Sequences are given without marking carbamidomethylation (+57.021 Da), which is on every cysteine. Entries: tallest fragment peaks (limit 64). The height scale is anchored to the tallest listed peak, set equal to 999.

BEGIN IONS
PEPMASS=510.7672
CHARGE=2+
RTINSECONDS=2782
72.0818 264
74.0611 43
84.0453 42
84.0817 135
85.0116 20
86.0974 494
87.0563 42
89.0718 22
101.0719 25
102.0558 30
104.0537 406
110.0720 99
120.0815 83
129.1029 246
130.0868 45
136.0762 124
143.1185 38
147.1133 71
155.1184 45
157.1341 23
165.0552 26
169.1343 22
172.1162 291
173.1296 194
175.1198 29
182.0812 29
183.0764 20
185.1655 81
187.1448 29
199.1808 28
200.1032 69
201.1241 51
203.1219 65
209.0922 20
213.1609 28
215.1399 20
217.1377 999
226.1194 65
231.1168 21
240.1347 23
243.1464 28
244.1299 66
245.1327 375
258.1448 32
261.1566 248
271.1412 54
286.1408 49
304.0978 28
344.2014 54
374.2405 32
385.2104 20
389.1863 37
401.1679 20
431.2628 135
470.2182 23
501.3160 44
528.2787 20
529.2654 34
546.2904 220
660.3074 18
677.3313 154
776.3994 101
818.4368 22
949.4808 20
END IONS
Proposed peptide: MLVMN[Deamidated]GINK, 0.99
Formula: C43H77N11O13S2
Calculated mass: 1019.5144 Da
Intensity explained: 71%
Backbone bonds with an ion: 7 of 8
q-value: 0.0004
Protein's organism: Kuenenia stuttgartiensis
Observed mass: 1019.520 Da
Order not fixed by the main ion series: M1-L2
Annotated peaks:
ion	m/z
y1	147.1133
y2	261.1566
y3	374.2405
y4	431.2628
y5	546.2904
y6	677.3313
y7	776.3994
b2	245.1327
b3	344.2014
y1-H2O	129.1029
y1-NH3	130.0868
y2-H2O	243.1464
y2-NH3	244.1299
y5-NH3	529.2654
y6-NH3	660.3074
a2	217.1377
internal-LV-CO	185.1655
internal-VM-CO	203.1219
internal-LV	213.1609
internal-VM	231.1168
internal-N[Deamidated]GI	286.1408
internal-MN[Deamidated]G	304.0978
imm V	72.0818
imm K-NH3	84.0817
imm L/I	86.0974
imm N	87.0563
imm M	104.0537

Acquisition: Species in the dataset: Candidatus Kuenenia stuttgartensis and Candidatus Brocadia sapporoensis. The study characterises the surface-layer protein glycosylation of anammox bacteria, mainly Ca. Kuenenia stuttgartiensis, using a new untargeted glycoproteomics approach that bins glycan masses from high-resolution shotgun proteomics data. Enrichment culture biomass and a gel-isolated putative surface-layer protein of Ca. Brocadia sapporoensis were analysed. Bead-beating lysis, TCA precipitation, reduction/alkylation, trypsin digestion, HLB desalting, optional ZIC glycopeptide enrichment or in-gel digestion; nanoLC C18 on Q Exactive Plus, DDA top10 (MS2 17K or 140K resolution). Recorded for this sample: material: enrichment culture biomass. The digesting enzyme was trypsin. Frag. method: HCD.